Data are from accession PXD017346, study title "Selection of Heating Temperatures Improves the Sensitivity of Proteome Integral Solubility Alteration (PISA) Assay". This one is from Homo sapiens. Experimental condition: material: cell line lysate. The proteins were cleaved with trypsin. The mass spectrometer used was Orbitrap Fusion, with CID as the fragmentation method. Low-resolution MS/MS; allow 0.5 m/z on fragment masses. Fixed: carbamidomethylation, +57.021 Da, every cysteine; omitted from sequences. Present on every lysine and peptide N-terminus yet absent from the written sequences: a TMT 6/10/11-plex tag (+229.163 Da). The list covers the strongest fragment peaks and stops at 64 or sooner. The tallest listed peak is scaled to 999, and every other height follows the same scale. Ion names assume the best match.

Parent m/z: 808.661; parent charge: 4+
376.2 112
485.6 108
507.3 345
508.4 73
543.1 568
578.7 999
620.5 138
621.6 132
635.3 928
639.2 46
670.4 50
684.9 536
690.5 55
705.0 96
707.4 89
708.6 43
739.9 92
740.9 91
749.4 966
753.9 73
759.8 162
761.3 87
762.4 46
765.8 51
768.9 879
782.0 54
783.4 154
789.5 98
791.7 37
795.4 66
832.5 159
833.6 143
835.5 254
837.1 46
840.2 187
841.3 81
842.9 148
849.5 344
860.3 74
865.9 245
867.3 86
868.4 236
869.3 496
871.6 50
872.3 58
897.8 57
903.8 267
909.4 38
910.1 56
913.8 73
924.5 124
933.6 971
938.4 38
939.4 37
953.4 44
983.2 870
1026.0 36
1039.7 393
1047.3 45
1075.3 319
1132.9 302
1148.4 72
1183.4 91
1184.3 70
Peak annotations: no ion series assigned
Possible identities: unknown
Neutral mass: 3230.615 Da